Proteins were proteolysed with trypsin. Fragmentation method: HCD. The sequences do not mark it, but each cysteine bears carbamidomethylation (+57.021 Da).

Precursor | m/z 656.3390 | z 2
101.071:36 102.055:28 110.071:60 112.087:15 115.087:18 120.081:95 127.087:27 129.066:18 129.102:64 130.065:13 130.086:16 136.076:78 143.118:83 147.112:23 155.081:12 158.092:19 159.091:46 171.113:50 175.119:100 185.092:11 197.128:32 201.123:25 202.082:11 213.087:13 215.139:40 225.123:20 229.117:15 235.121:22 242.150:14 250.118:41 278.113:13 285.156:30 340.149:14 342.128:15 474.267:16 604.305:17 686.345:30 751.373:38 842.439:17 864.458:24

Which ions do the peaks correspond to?
175.119 y1, 604.305 y5, 751.373 y6, 864.458 y7, 171.113 b2, 285.156 b3, 158.092 y1-NH3, 143.118 a2, 201.123 ID-CO internal, 202.082 SN internal, 229.117 ID internal, 250.118 NY-CO internal, 278.113 NY internal, 112.087 imm(R-NH3), 120.081 imm(F), 136.076 imm(Y)

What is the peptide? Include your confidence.
AVNYLFSNIDR
Certainty: 0.99
Close rivals: none

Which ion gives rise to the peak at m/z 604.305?
You are looking at y5 at m/z 604.305, which corresponds to the last 5 residues (SNIDR), charge 1+.

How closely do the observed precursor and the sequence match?
Calc. m/z 656.3382, error +1.2 ppm.